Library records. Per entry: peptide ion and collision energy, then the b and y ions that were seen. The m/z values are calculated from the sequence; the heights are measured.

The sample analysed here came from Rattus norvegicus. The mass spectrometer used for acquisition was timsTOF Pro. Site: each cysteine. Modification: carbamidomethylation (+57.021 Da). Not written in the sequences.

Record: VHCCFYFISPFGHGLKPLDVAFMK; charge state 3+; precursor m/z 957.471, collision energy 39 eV
<peaks>
237.135|84 <b2>
397.165|27 <b3>
425.222|96 <y3>
496.259|76 <y4>
557.196|79 <b4>
704.264|34 <b5>
706.890|72 <y13++>
828.950|100 <y15++>
855.371|49 <b14++>
867.328|49 <b6>
872.466|69 <y16++>
911.913|50 <b15++>
929.008|48 <y17++>
1002.542|61 <y18++>
1014.396|61 <b7>
1048.586|49 <y9>
1084.074|63 <y19++>
1138.543|50 <b19++>
1161.670|60 <y10>
1188.077|66 <b20++>
1218.692|44 <y11>
1223.595|46 <b21++>
1237.624|68 <y21++>
1317.639|11 <y22++>
1355.750|28 <y12>
</peaks>

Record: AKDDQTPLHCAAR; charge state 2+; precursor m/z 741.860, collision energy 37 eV
<peaks>
315.166|31 <b3>
477.224|51 <y4>
659.299|100 <b6>
727.367|15 <y6>
756.352|39 <b7>
824.420|44 <y7>
869.436|36 <b8>
925.467|36 <y8>
1053.526|25 <y9>
1283.580|26 <y11>
</peaks>

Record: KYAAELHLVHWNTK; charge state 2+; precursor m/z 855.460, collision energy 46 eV
<peaks>
362.203|50 <y3>
363.203|55 <b3>
434.240|79 <b4>
548.283|94 <y4>
563.282|31 <b5>
676.366|81 <b6>
685.342|70 <y5>
784.410|100 <y6>
813.425|35 <b7>
897.494|92 <y7>
926.509|58 <b8>
1025.578|91 <b9>
1034.553|41 <y8>
1147.637|53 <y9>
1162.637|9 <b10>
1276.680|51 <y10>
1347.717|76 <y11>
1348.716|8 <b11>
1418.754|41 <y12>
1563.807|28 <b13>
</peaks>

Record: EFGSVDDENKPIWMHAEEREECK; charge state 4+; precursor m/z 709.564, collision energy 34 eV
<peaks>
594.259|13 <y9++>
721.330|100 <y5>
850.372|37 <y6>
857.887|82 <y13++>
979.415|37 <y7>
1100.991|93 <y17++>
1158.505|93 <y18++>
1187.511|35 <y9>
</peaks>

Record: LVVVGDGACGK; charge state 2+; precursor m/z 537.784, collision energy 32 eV
<peaks>
213.160|21 <b2>
312.228|29 <b3>
364.165|17 <y3>
435.202|15 <y4>
468.318|18 <b5>
492.223|20 <y5>
607.250|13 <y6>
664.272|100 <y7>
763.340|43 <y8>
862.409|53 <y9>
961.477|11 <y10>
</peaks>

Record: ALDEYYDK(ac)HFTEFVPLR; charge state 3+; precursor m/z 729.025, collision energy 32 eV
<peaks>
300.155|38 <b3>
385.256|21 <y3>
429.198|20 <b4>
484.324|17 <y4>
573.309|5 <y9++>
589.262|21 <b9++>
592.261|14 <b5>
631.393|14 <y5>
658.362|48 <y10++>
662.796|16 <b10++>
713.320|37 <b11++>
715.875|33 <y11++>
755.325|13 <b6>
760.435|11 <y6>
777.841|19 <b12++>
797.407|100 <y12++>
851.375|8 <b13++>
861.483|18 <y7>
870.352|16 <b7>
878.938|56 <y13++>
900.909|19 <b14++>
943.460|41 <y14++>
1000.973|78 <y15++>
1005.978|13 <b16++>
1008.551|14 <y8>
1040.457|16 <b8>
1057.515|13 <y16++>
1324.584|6 <b10>
</peaks>

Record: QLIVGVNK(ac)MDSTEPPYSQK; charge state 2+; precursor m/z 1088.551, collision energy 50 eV
<peaks>
242.150|27 <b2>
275.171|16 <y2>
355.234|28 <b3>
362.203|25 <y3>
454.302|42 <b4>
511.324|12 <b5>
525.267|18 <y4>
610.392|40 <b6>
622.320|20 <y5>
719.372|100 <y6>
724.435|18 <b7>
848.415|22 <y7>
894.541|15 <b8>
949.463|3 <y8>
1025.581|43 <b9>
1036.495|21 <y9>
1140.608|33 <b10>
1151.521|22 <y10>
1282.562|24 <y11>
1452.667|18 <y12>
1457.730|9 <b13>
1566.710|18 <y13>
1665.779|7 <y14>
</peaks>